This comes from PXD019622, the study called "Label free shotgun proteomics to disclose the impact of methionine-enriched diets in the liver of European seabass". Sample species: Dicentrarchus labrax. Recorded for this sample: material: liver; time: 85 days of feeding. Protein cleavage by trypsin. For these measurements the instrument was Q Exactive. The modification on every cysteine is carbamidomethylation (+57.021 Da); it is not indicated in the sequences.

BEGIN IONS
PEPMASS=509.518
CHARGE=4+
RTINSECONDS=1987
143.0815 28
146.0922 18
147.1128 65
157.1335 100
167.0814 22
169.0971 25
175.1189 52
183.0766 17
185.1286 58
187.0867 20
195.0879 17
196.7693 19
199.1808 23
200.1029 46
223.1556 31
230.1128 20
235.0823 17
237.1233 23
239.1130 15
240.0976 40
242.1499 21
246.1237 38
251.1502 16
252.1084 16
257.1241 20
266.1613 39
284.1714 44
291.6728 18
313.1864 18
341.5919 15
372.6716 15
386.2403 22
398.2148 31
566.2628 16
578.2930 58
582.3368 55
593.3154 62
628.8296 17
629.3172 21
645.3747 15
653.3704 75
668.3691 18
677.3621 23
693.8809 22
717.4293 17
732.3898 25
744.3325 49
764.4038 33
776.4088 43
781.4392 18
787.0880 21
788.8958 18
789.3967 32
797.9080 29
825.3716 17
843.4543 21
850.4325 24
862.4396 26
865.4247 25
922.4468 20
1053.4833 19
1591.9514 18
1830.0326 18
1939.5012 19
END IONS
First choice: LAQQMENRPSVQAALNHK
Chance of being right: 0.99
Close rivals: none
Modified residues: none
Monoisotopic mass: 2034.0429 Da
Backbone bonds with an ion: 10 of 17
Protein: Chromatin target of PRMT1 protein C-terminal domain-containing protein (chtopa, A0A8P4G027)
Residues: 54-71
Observed mass: 2034.043 Da
Identified fragments: 147.1128 -> y1+; 284.1714 -> y2+; 398.2148 -> y3+; 582.3368 -> y5+; 291.6728 -> y5++; 653.3704 -> y6+; 781.4392 -> y7+; 732.3898 -> y13++; 797.9080 -> y14++; 185.1286 -> b2+; 313.1864 -> b3+; 266.1613 -> y2-H2O+; 764.4038 -> y7-NH3+; 788.8958 -> y14-H2O++; 789.3967 -> y14-NH3++; 157.1335 -> a2+